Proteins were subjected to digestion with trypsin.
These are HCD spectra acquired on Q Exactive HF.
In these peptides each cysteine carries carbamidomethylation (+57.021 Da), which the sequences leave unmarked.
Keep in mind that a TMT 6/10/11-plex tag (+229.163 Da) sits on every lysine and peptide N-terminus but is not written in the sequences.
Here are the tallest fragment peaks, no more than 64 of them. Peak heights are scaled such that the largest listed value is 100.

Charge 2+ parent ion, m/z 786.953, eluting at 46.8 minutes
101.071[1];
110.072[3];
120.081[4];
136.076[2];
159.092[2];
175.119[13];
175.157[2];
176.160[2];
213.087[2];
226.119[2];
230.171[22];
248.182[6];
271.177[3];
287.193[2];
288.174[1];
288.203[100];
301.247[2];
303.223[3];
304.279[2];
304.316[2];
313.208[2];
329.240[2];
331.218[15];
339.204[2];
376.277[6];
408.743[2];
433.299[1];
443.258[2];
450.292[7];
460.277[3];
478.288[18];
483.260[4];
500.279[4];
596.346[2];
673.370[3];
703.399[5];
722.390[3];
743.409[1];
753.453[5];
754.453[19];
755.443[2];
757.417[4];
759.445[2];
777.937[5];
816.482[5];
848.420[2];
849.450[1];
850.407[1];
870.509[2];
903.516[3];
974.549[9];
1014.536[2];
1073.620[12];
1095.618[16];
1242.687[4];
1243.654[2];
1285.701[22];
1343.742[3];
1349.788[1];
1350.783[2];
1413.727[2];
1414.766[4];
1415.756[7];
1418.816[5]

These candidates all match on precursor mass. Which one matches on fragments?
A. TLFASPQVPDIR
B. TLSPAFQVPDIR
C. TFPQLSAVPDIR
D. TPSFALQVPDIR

Best fit: C
Matched b and y fragment ions: 8 for A, 8 for B, 15 for C and 8 for D.

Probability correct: 0.99
Matched peaks:
- 288.203: y2
- 1285.701: b10
- 230.171: whole tag
- 478.288: b2
- 1095.618: y10
- 331.218: b1
- 175.119: y1
- 1073.620: b8
- 974.549: b7
- 450.292: a2
- 703.399: b4
- 816.482: b5
- 483.260: y4-NH3
- 1242.687: y11
- 500.279: y4
- 757.417: y7
- 120.081: imm F
- 460.277: b2-H2O
- 271.177: y2-NH3
- 303.223: a1
- 903.516: b6
- 226.119: int PQ
- 870.509: y8
- 213.087: int PD
- 339.204: int PQL
- 101.071: imm Q